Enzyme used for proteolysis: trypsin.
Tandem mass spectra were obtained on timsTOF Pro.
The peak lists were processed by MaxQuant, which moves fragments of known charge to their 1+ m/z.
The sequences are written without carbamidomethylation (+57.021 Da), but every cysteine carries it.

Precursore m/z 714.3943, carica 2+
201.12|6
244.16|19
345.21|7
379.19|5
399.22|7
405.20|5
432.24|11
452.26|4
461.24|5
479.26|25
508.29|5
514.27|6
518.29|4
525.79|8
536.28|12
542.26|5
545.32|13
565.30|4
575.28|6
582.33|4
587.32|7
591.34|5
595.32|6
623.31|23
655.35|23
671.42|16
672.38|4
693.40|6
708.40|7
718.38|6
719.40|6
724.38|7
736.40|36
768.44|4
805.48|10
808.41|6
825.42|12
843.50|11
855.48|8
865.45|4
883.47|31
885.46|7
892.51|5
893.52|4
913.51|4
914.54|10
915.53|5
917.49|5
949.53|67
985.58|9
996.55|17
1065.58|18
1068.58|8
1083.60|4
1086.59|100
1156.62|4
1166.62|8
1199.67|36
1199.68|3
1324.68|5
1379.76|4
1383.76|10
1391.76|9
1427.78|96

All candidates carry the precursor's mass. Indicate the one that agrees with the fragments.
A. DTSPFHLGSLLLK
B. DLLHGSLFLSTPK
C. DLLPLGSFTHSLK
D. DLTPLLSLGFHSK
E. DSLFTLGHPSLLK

Option B: DLLHGSLFLSTPK.

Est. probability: 99%
Matched peaks: 244.16 -> y2, 345.21 -> y3, 432.24 -> y4, 545.32 -> y5, 805.48 -> y7, 892.51 -> y8, 949.53 -> y9, 1086.59 -> y10, 1199.68 -> y11, 479.26 -> b4, 536.28 -> b5, 623.31 -> b6, 736.40 -> b7, 883.47 -> b8, 996.55 -> b9, 1083.60 -> b10, 1068.58 -> y10-H2O, 591.34 -> y11-H2O++, 718.38 -> b7-H2O, 865.45 -> b8-H2O, 1065.58 -> b10-H2O, 1166.62 -> b11-H2O, 508.29 -> a5, 595.32 -> a6, 708.40 -> a7, 1427.78 -> precursor, 399.22 -> internal-LSTP